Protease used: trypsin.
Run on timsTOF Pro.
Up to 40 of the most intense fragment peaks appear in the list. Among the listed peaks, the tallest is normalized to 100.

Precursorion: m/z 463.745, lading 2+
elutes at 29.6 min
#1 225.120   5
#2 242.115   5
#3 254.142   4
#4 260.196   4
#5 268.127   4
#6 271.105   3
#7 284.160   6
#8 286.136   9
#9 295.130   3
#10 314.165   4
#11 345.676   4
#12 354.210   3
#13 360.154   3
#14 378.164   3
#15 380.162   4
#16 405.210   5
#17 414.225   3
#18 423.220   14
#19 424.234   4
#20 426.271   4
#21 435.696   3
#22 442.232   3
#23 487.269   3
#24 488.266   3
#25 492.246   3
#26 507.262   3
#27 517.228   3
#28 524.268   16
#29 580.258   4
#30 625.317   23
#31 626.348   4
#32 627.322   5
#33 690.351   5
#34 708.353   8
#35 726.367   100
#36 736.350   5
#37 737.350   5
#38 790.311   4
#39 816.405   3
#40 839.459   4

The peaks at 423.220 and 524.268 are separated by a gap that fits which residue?
Gap 101.048: threonine (T), residue mass 101.048.

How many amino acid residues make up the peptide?
Residue count: 8.

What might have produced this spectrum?
- SLTTTFEK - high, 99%

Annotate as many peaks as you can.
mz,ion
423.220,y3
524.268,y4
625.317,y5
726.367,y6
839.459,y7
405.210,y3-H2O
708.353,y6-H2O
284.160,b3-H2O
360.154,internal-TFE-H2O
378.164,internal-TFE

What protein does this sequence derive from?
Ribosomal subunit interface protein (SAMN05444388_101605, A0A1M5GXE8), residues 93 to 100; the same sequence is also encoded elsewhere (other genes: 1).

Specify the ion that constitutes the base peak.
It is y6 at m/z 726.367: the last 6 residues (TTTFEK), charge 1+.

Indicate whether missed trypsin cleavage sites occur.
No, none.